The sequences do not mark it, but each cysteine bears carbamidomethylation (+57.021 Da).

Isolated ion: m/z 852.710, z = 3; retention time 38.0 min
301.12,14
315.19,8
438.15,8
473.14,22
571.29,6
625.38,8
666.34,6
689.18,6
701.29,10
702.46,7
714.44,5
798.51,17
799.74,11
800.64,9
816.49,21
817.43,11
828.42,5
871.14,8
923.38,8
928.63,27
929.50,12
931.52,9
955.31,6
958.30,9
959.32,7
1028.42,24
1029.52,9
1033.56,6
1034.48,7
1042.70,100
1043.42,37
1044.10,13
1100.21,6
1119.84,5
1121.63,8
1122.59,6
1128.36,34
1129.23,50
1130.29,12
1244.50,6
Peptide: YHGDPMPCPKEDTPN[+0.9840]SVWEPAK 95%
PTMs: deamidation on N15 | Chemical formula: C112H162N28O37S2 | Bond coverage: 11 of 21 | Source protein: Complement C1s subcomponent (C1S, P09871) | Protein's organism: Homo sapiens | Measured neutral mass: 2555.108 Da | Order not shown by the fragments: Y1-H2, P5-M6, P7-C8, P9-E11, S16-E19, P20-K22
Peak annotations:
- 1042.70: y18++
- 1128.36: y20++
- 928.63: y16++
- 1028.42: y9
- 473.14: b4
- 816.49: y7
- 301.12: b2
- 817.43: y7 13C
- 701.29: b6
- 931.52: y8
- 1029.52: y9 13C
- 958.30: b8
- 315.19: y3
- 1121.63: b19++
- 1244.50: y11
- 1033.56: y18-H2O++
- 1100.21: y19++
- 714.44: b12++

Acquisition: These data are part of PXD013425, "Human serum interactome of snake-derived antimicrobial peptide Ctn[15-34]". The sample was sourced from Homo sapiens. The protease used was trypsin. Setup: LTQ Orbitrap Velos, CID. MS2 resolution: low (0.5 m/z tolerance).